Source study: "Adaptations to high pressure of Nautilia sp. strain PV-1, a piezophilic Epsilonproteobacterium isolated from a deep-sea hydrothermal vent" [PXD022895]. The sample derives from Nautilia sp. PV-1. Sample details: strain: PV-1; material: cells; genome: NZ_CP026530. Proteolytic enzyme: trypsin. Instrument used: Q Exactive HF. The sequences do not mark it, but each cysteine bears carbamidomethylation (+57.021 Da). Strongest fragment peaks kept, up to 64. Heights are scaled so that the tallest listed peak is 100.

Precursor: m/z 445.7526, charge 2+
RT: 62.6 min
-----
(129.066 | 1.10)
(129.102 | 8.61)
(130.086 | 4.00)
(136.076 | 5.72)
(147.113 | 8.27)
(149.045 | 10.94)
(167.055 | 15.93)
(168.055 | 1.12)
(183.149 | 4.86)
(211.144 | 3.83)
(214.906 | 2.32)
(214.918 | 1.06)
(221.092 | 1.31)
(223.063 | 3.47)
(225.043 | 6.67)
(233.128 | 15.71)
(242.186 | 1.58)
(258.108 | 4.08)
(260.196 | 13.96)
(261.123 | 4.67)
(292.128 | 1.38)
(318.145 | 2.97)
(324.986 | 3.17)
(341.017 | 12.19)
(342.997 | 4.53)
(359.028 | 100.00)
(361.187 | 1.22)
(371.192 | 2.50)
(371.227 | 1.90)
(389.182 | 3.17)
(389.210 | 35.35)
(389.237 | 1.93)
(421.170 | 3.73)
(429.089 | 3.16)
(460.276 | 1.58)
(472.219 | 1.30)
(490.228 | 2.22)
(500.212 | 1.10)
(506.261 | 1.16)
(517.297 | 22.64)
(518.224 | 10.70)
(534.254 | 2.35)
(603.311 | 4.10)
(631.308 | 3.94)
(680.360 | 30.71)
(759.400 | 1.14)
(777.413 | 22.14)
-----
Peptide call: IPYGAELK
How sure: 99%
Elemental formula: C42H67N9O12
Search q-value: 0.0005
Assigned peaks:
129.07	int(GA)
129.10	y1-H2O
130.09	y1-NH3
136.08	imm. Y
147.11	y1
183.15	a2
211.14	b2
221.09	int(YG)
233.13	int(PY-CO)
242.19	y2-H2O
258.11	int(GAE)
260.20	y2
261.12	int(PY)
292.13	int(YGA)
318.15	int(PYG)
371.19	int(GAEL)
371.23	y3-H2O
389.18	int(PYGA)
389.21	y7²⁺
389.24	y3
421.17	int(YGAE)
460.28	y4
517.30	y5
518.22	int(PYGAE)
603.31	a6
631.31	b6
680.36	y6
759.40	y7-H2O
777.41	y7